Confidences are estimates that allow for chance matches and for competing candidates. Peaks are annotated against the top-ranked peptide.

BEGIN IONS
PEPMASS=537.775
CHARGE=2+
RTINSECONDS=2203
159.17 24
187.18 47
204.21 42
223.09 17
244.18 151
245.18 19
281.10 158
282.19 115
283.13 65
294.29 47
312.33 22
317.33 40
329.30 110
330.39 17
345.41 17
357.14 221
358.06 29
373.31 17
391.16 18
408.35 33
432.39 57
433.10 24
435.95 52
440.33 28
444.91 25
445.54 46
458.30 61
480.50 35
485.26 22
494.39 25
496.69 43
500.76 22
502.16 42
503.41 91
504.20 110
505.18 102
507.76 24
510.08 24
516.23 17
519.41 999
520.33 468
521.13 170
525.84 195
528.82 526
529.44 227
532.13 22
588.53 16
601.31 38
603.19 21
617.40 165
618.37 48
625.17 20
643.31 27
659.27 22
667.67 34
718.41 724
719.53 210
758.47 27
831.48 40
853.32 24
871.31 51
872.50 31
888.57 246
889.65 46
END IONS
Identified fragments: 159.17 = a2; 204.21 = y2; 244.18 = b3; 317.33 = y3; 329.30 = a4; 357.14 = b4; 358.06 = b4 iso1; 432.39 = y4; 440.33 = b5-H2O; 444.91 = y9^2; 458.30 = b5; 485.26 = y5-H2O; 503.41 = y5; 528.82 = prec-H2O^2; 617.40 = y6; 618.37 = y6 iso1; 643.31 = b7; 718.41 = y7; 719.53 = y7 iso1; 758.47 = b8; 831.48 = y8; 888.57 = y9; 889.65 = y9 iso1
Suggested sequence: DAGLTNADLGK
Est. probability: 99%
Modifications: none | Chemical formula: C44H75N13O18 | Intensity explained: 46% | Protein match: Chaperone protein DnaK (dnaK, A0A1M5Z975) | Position in protein: 297-307 | Organism: Butyrivibrio fibrisolvens | Residues whose order the peaks leave open: D1-A2, G10-K11

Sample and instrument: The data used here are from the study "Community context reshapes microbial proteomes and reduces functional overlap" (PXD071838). Proteins were digested with trypsin. Precursor fragmentation: CID. Fragments were measured at unit resolution, so match them within 0.5 m/z.